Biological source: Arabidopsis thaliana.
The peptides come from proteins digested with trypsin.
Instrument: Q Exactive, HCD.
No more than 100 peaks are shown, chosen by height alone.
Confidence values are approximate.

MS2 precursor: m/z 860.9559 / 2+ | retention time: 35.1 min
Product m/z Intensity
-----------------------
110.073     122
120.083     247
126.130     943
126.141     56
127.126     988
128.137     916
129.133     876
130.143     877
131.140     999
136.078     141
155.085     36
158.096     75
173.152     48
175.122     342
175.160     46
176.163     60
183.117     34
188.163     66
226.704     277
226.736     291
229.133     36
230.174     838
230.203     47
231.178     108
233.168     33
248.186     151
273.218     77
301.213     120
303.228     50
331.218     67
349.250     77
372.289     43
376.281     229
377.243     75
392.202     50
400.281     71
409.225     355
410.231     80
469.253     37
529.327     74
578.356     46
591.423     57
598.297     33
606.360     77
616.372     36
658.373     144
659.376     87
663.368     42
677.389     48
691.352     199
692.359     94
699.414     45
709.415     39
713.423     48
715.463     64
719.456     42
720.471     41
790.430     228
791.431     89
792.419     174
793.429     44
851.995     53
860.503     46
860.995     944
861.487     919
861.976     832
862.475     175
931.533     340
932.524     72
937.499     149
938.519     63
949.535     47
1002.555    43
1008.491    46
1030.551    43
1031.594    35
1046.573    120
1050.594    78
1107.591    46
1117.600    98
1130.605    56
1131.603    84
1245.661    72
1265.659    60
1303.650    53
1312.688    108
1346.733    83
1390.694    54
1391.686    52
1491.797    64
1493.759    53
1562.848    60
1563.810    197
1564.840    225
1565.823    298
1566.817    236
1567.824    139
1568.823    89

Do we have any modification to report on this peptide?
Yes. To report: a TMT 6/10/11-plex tag on the N-terminus.

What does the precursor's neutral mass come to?
M = (m/z − 1.00728) × 2 = 1719.897 Da.

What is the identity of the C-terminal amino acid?
Residue: arginine (R).

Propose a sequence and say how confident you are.
(tmt)-TSGSEVFLFDYAR [0.99]

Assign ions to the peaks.
120.083 → Imm-F
126.130 → reporter
127.126 → reporter
128.137 → reporter
129.133 → reporter
130.143 → reporter
131.140 → reporter
136.078 → Imm-Y
158.096 → y1-NH3
175.122 → y1
229.133 → y2-NH3
230.174 → cleaved tag
231.178 → cleaved tag isotope
303.228 → a1
331.218 → b1
392.202 → y3-NH3
409.225 → y3
410.231 → y3 isotope
663.368 → a5
691.352 → b5
692.359 → b5 isotope
790.430 → b6
791.431 → b6 isotope
937.499 → b7
1030.551 → y8
1050.594 → b8
1303.650 → y11
1312.688 → b10
1390.694 → y12
1391.686 → y12 isotope

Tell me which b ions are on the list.
b1, b5, b6, b7, b8 and b10.